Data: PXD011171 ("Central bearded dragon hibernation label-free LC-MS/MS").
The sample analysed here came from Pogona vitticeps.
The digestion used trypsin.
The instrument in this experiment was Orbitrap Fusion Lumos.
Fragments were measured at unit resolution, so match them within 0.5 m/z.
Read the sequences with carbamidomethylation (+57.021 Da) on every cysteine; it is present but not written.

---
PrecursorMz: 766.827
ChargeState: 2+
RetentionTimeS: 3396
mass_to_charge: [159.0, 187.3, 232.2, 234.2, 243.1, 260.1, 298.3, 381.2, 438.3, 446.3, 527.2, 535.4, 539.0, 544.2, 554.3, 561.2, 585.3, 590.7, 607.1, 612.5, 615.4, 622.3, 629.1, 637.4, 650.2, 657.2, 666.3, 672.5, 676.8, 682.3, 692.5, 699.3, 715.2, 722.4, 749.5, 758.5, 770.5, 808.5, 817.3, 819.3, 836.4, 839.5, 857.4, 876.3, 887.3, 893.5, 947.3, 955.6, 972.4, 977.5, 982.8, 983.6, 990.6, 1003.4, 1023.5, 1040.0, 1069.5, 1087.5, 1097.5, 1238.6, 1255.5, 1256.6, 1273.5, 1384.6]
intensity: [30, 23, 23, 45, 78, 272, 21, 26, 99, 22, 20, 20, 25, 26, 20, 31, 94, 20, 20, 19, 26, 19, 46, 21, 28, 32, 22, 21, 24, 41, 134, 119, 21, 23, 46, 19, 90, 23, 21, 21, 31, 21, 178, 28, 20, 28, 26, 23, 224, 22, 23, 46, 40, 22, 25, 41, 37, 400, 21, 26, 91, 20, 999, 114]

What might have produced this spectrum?
MQWDDSANFGFSK (confident)

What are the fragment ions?
W immonium = 159.0 | a2 = 232.2 | y2 = 234.2 | b2-NH3 = 243.1 | b2 = 260.1 | y3 = 381.2 | y4 = 438.3 | b3 = 446.3 | b4-NH3 = 544.2 | b4 = 561.2 | y5 = 585.3 | y11++ = 637.4 | y6-NH3 = 682.3 | y12-H2O++ = 692.5 | y6 = 699.3 | y7 = 770.5 | b7-NH3 = 817.3 | y8-H2O = 839.5 | y8 = 857.4 | y9 = 972.4 | y10-H2O = 1069.5 | y10 = 1087.5 | y11-H2O = 1255.5 | y11 = 1273.5 | y12-NH3 = 1384.6